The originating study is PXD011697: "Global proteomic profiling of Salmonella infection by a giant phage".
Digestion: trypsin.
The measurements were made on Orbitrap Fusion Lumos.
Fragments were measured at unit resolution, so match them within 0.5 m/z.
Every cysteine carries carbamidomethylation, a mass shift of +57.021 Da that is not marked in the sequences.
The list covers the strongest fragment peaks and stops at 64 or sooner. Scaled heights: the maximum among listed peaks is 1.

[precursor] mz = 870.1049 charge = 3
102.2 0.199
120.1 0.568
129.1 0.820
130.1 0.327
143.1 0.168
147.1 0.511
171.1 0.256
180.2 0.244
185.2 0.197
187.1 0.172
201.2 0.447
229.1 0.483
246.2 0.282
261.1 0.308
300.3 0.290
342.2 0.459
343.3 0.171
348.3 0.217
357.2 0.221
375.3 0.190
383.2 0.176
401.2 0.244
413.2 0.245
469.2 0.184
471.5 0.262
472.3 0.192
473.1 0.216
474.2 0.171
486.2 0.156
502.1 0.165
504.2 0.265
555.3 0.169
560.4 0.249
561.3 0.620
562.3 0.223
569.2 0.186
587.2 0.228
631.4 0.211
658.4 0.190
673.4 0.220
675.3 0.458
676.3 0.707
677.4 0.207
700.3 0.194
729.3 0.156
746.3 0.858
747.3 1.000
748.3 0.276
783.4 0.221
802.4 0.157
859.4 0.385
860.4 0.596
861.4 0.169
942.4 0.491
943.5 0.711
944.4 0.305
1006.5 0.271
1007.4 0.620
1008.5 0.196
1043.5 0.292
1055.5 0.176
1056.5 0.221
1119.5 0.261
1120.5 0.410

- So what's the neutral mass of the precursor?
  2607.293 Da, found by subtracting 1.00728 from the m/z and multiplying the difference by 3.

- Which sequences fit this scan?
  LDIATGETIEFAEVLM[+15.9949]IANGEEVK
ID confidence: very strong

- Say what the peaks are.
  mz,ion
147.1,y1
246.2,y2
375.3,y3
504.2,y4
561.3,y5
675.3,y6
746.3,y7
859.4,y8
1006.5,y9
1119.5,y10
560.4,y10 2+
229.1,b2
342.2,b3
413.2,b4
700.3,b7
1043.5,b10
631.4,b12 2+
802.4,b15 2+
129.1,y1-H2O
357.2,y3-H2O
729.3,y7-NH3
201.2,a2
783.4,y14 2+ or b8-H2O
120.1,imm F
562.3,y5 iso1

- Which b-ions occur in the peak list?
  b2, b3, b4, b7, b10, b12 and b15.

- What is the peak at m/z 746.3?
  m/z 746.3 is assigned as y7, that is, the last 7 residues (ANGEEVK), charge 1+.

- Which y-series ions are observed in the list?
  y1, y2, y3, y4, y5, y6, y7, y8, y9 and y10.

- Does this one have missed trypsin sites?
  Count: 0.